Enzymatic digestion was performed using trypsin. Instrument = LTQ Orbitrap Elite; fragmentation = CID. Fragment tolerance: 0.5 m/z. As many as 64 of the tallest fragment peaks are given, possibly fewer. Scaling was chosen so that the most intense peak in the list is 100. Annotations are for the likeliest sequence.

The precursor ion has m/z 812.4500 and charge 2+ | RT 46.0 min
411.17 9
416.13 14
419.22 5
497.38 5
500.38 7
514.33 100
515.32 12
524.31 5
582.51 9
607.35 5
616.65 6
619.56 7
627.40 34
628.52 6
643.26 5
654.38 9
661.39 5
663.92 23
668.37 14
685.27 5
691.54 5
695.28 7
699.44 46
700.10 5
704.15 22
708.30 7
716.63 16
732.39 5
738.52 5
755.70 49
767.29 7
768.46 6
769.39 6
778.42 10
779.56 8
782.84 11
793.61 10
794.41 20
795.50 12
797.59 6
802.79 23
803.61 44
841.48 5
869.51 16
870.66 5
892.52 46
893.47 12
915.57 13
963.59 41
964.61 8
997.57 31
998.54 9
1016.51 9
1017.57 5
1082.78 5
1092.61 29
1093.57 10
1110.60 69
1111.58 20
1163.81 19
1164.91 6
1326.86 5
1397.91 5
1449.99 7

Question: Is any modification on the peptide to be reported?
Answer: The answer is no.

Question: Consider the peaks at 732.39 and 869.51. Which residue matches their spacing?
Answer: The residue mass of histidine (H) is 137.06, which matches the gap of 137.12.

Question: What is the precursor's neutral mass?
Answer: 1622.885 Da, i.e. (m/z − 1.00728) × 2.

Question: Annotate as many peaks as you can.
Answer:
y4+ 514.33
y5+ 627.40
y7+ 892.52
y8+ 963.59
y9+ 1092.61
y10+ 1163.81
y10++ 582.51
y11+ 1326.86
y11++ 663.92
y12++ 699.44
b6+ 661.39
b7+ 732.39
b8+ 869.51
b9+ 997.57
b10+ 1110.60
y4-NH3+ 497.38
y6-NH3+ 738.52
b6-H2O+ 643.26
a8+ 841.48
y13++ or y6+ 755.70
p-H2O++ 803.61
y4+ isotope 515.32
y5+ isotope 628.52
b8+ isotope 870.66
y7+ isotope 893.47
y8+ isotope 964.61
b9+ isotope 998.54
b10+ isotope 1111.58
y10+ isotope 1164.91

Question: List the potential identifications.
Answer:
1. LLAYAEAHQIPIER (near certain)

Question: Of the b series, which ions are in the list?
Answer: b6, b7, b8, b9 and b10.